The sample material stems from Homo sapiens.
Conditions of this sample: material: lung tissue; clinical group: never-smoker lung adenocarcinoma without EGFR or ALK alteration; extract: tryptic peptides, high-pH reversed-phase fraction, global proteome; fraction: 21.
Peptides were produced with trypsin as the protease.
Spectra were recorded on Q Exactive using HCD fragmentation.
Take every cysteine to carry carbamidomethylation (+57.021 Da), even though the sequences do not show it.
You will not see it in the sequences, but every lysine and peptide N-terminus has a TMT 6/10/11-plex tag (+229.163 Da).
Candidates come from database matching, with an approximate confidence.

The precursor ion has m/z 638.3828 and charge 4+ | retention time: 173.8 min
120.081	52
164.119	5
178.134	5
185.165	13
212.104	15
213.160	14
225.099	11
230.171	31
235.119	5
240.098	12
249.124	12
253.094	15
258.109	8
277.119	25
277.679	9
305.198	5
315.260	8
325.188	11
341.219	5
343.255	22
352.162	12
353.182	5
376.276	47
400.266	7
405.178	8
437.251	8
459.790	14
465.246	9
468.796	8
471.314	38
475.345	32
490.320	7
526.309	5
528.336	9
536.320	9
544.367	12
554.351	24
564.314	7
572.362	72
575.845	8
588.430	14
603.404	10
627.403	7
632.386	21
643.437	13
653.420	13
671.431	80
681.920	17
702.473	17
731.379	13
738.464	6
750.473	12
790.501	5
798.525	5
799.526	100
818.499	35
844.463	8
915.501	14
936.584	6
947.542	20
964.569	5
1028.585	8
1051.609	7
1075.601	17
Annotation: y1 (376.28) | y2 (475.35) | y3 (588.43) | y4 (702.47) | y5 (799.53) | y5++ (400.27) | y6 (936.58) | y6++ (468.80) | y7 (1051.61) | y7++ (526.31) | y8++ (575.85) | y9++ (632.39) | y10++ (681.92) | y11++ (738.46) | b1 (343.26) | b2 (471.31) | b3 (572.36) | b4 (671.43) | b5 (818.50) | b6 (947.54) | b7 (1075.60) | b3-H2O (554.35) | b4-H2O (653.42) | a1 (315.26) | a3 (544.37) | a4 (643.44) | a5 (790.50) | int LV-CO (185.17) | int PN (212.10) | int LV (213.16) | int DH-CO (225.10) | int HP (235.12) | int EQ-H2O (240.10) | int FE-CO (249.12) | int DH (253.09) | int EQ (258.11) | int FE (277.12) | int PNI (325.19) | int QLV (341.22) | int VDH (352.16) | int FEQ (405.18) | int LVDH (465.25) | imm F (120.08) | tag ion (230.17)
Top hit: IQTVFEQLVLVDHPNIVK
Certainty: confident
Other contenders: none close
Mods: only the fixed ones; Elemental formula: C113[13C]8H198N26[15N]2O31; Theoretical neutral mass: 2549.4987 Da; Backbone bonds with an ion: 17 of 17; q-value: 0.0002; Protein: Nuclear receptor-binding protein 2 (NRBP2, Q9NSY0); Position in protein: 87-104; Taxon: Homo sapiens; Stretches of unproven order: none